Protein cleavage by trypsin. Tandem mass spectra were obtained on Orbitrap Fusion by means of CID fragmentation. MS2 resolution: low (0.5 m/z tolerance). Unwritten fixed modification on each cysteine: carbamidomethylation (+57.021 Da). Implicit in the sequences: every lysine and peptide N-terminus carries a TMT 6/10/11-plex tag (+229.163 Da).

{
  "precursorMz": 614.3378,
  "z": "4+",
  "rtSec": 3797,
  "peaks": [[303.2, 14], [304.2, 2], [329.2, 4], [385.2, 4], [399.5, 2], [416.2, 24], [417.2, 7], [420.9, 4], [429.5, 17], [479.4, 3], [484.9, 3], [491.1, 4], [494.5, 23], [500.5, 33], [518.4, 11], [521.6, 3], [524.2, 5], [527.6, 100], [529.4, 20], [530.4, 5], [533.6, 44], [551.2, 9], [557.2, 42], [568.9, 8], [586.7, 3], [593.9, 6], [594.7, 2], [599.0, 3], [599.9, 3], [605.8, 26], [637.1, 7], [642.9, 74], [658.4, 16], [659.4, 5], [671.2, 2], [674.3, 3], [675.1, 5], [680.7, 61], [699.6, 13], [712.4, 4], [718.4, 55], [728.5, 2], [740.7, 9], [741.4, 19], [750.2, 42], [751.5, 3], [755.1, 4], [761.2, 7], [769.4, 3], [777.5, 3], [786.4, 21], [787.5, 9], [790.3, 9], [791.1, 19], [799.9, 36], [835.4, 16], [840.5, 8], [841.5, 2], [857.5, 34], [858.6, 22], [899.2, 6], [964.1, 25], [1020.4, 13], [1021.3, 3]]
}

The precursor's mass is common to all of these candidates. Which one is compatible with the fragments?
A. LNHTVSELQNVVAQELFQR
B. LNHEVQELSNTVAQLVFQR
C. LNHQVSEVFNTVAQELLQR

Choice C (LNHQVSEVFNTVAQELLQR). The b and y ion matches total 3 for A, 3 for B and 16 for C.

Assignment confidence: near certain, 99%
Fragment matches: 303.2: y2, 416.2: y3, 529.4: y4, 658.4: y5, 786.4: y6, 857.5: y7, 568.9: b8^2, 699.6: b10^2, 750.2: b11^2, 799.9: b12^2, 835.4: b13^2, 899.2: b14^2, 1020.4: b16^2 or b7-17, 417.2: y3+i, 530.4: y4+i, 659.4: y5+i, 787.5: y6+i, 858.6: y7+i